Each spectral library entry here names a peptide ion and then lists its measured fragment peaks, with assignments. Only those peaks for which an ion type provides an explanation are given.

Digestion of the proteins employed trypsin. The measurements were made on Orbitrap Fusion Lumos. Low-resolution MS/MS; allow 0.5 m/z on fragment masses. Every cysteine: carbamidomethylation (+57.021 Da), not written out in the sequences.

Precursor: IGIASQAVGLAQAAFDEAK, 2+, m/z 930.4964
425.38 / 5% (b5-NH3); 462.54 / 8% (y4); 552.57 / 5% (b6-H2O); 570.52 / 5% (b6); 609.52 / 19% (y5); 623.58 / 5% (b7-H2O)
641.56 / 8% (b7); 680.55 / 19% (y6); 722.58 / 4% (b8-H2O); 740.59 / 5% (b8); 751.56 / 20% (y7); 797.68 / 4% (b9)
862.58 / 10% (y8-NH3); 879.61 / 15% (y8); 950.64 / 37% (y9); 1063.70 / 16% (y10); 1102.71 / 5% (y11-H2O); 1120.74 / 100% (y11)
1219.74 / 55% (y12); 1290.74 / 46% (y13); 1401.77 / 13% (y14-NH3); 1418.82 / 11% (y14); 1487.79 / 4% (y15-H2O); 1505.81 / 29% (y15)
1576.85 / 11% (y16)
Estimated confidence: firm, 99%

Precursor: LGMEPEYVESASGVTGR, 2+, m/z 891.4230
302.22 / 4% (b3); 431.25 / 5% (b4); 489.36 / 5% (y5); 576.37 / 5% (y6); 647.43 / 6% (y7); 676.61 / 18% (y13^2+)
734.45 / 15% (y8); 803.42 / 20% (b7-NH3); 863.48 / 29% (y9); 962.52 / 22% (y10); 1125.57 / 25% (y11); 1254.62 / 11% (y12)
1333.70 / 4% (y13-H2O); 1351.72 / 100% (y13); 1480.75 / 6% (y14); 1532.65 / 6% (b15-H2O)
Estimated confidence: firm, 99%